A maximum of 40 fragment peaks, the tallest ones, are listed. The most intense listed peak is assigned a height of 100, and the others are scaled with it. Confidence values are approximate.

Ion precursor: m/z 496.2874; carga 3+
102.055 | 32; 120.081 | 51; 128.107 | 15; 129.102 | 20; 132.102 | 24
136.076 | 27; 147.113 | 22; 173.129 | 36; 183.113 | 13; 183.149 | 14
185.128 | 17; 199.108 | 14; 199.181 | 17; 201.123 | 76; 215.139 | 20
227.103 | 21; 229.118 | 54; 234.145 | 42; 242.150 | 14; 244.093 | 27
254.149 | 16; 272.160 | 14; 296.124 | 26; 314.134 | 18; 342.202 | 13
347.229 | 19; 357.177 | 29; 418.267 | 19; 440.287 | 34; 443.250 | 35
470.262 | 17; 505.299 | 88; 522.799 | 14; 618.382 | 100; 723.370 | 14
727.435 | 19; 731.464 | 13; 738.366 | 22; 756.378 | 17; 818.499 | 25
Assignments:
y1: 147.113
y2: 234.145
y3: 347.229
y4: 418.267
y5: 505.299
y6: 618.382
y7: 731.464
y8: 818.499
y10++: 522.799
b2: 229.118
b3: 342.202
b4: 443.250
b7: 756.378
y1-H2O: 129.102
b7-H2O: 738.366
a2: 201.123
internal-AL: 185.128
internal-TP: 199.108
internal-IT: 215.139
internal-PE: 227.103
internal-LSA-H2O: 254.149
internal-LSA: 272.160
internal-PES-H2O: 296.124
internal-PES: 314.134
E immonium: 102.055
Shortlist:
1) VEITPESILSALSK: 0.99
Monoisotopic mass: 1485.8290 Da
Precursor error: +7.6 ppm
Matched intensity: 68%
From protein: Regulation of nuclear pre-mRNA domain-containing protein 2 (RPRD2, Q5VT52)
Position in protein: 514-527
Taxon: Homo sapiens
Order taken from the database: V1-E2, P5-E6

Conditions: The biological source of the sample is Homo sapiens. The sample: material: prostate tissue (FFPE radical prostatectomy); extract: whole cell protein extract, SAX fractionated; method: Super-SILAC spike-in reference, Q Exactive. The protease used was trypsin. The fragmentation method was HCD.